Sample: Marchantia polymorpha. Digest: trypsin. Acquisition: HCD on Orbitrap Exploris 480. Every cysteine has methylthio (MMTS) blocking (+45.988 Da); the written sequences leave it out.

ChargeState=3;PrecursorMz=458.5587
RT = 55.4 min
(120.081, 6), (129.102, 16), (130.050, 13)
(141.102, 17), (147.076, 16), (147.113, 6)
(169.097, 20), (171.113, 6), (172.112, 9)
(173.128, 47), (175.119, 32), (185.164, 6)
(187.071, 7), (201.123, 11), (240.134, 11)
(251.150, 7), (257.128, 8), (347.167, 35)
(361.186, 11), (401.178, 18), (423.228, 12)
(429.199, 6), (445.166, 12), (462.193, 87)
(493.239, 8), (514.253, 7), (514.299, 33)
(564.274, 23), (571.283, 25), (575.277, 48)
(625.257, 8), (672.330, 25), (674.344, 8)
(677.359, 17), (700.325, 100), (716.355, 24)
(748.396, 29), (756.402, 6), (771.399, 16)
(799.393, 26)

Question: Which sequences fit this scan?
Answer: REDLGEVLN[Deamidated]GDR - confident

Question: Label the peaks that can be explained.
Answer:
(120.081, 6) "none", (129.102, 16) "none", (130.050, 13) "none"
(141.102, 17) "none", (147.076, 16) "none", (147.113, 6) "none"
(169.097, 20) "none", (171.113, 6) "int(LG)", (172.112, 9) "none"
(173.128, 47) "none", (175.119, 32) "y1", (185.164, 6) "none"
(187.071, 7) "int(GE)", (201.123, 11) "none", (240.134, 11) "none"
(251.150, 7) "none", (257.128, 8) "none", (347.167, 35) "y3"
(361.186, 11) "none", (401.178, 18) "b3", (423.228, 12) "none"
(429.199, 6) "none", (445.166, 12) "y4-NH3", (462.193, 87) "y4"
(493.239, 8) "none", (514.253, 7) "none", (514.299, 33) "none"
(564.274, 23) "none", (571.283, 25) "b5", (575.277, 48) "y5"
(625.257, 8) "none", (672.330, 25) "a6", (674.344, 8) "y6"
(677.359, 17) "none", (700.325, 100) "b6", (716.355, 24) "none"
(748.396, 29) "none", (756.402, 6) "none", (771.399, 16) "a7"
(799.393, 26) "b7"

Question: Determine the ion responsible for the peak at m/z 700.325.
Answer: m/z 700.325 is identified as b6, representing the first 6 residues (REDLGE), charge 1+.

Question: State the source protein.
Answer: Transmembrane 9 superfamily member (AXG93_4343s1660, A0A176VWY3), residues 74 to 85.

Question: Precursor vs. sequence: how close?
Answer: Expected m/z 458.5600; deviation -2.9 ppm.